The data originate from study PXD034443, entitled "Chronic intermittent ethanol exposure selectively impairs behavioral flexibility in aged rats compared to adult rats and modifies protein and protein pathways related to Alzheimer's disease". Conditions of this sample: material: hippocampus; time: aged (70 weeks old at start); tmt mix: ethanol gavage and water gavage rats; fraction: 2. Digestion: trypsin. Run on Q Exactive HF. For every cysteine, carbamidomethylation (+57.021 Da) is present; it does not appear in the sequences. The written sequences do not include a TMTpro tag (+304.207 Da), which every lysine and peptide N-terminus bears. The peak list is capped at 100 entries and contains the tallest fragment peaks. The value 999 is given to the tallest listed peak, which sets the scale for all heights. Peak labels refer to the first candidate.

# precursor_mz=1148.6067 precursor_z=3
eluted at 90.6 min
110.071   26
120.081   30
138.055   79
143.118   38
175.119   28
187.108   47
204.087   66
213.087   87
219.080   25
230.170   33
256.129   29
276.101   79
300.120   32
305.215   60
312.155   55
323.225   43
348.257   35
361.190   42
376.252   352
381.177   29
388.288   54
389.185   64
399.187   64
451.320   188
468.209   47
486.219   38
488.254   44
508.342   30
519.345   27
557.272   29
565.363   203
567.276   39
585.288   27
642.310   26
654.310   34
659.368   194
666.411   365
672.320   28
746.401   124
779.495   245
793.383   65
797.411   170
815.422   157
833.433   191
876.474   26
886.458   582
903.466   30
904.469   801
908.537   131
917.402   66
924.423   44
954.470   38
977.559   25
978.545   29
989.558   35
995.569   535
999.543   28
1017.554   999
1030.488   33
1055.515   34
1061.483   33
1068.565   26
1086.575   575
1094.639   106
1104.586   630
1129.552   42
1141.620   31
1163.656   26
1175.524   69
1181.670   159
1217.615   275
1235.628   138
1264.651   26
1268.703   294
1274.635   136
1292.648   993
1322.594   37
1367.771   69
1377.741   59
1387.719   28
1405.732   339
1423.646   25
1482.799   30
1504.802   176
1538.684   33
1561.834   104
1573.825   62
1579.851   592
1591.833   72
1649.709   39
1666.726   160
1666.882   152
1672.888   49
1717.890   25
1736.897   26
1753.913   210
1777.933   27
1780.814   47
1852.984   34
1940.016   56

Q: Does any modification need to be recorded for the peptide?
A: No modification to report.

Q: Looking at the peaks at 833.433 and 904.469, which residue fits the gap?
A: A difference of 71.036 is observed; it matches alanine (A), residue mass 71.037.

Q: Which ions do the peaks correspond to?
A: y1 at 451.320, y2 at 565.363, y3 at 666.411, y4 at 779.495, y5 at 908.537, y6 at 995.569, y7 at 1094.639, y8 at 1181.670, y9 at 1268.703, y10 at 1367.771, y11 at 1482.799, y12 at 1579.851, y13 at 1666.882, y14 at 1753.913, y15 at 1852.984, y16 at 1940.016, b1 at 376.252, b4 at 659.368, b5 at 746.401, b6 at 833.433, b7 at 904.469, b8 at 1017.554, b9 at 1104.586, b10 at 1235.628, b11 at 1292.648, b12 at 1405.732, b13 at 1504.802, b14 at 1591.833, b16 at 1777.933, y6-18 at 977.559, y6-17 at 978.545, y8-18 at 1163.656, y12-18 at 1561.834, y14-17 at 1736.897, b6-18 at 815.422, b7-18 at 886.458, b8-18 at 999.543, b9-18 at 1086.575, b10-18 at 1217.615, b11-18 at 1274.635, b12-18 at 1387.719, b14-18 at 1573.825, b15-18 at 1672.888, a1 at 348.257, a7 at 876.474, a8 at 989.558, a11 at 1264.651, a12 at 1377.741, internal-VS at 187.108, internal-PD at 213.087, internal-SM at 219.080, internal-SMG at 276.101, internal-SPD at 300.120, internal-PDV at 312.155, internal-ISMG at 389.185, internal-SPDV at 399.187, internal-PDVSS at 486.219, internal-PDVSSV at 585.288, whole tag at 305.215

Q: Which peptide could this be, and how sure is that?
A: APGESSAISMGIVSVSSPDVSSVSELTNK
Certainty: 0.99

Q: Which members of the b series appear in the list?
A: b1, b4, b5, b6, b7, b8, b9, b10, b11, b12, b13, b14 and b16.

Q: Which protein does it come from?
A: E3 ubiquitin-protein ligase (Hectd1, D3ZLS5), residues 1472 to 1500 (not unique: other genes encoding it, 1).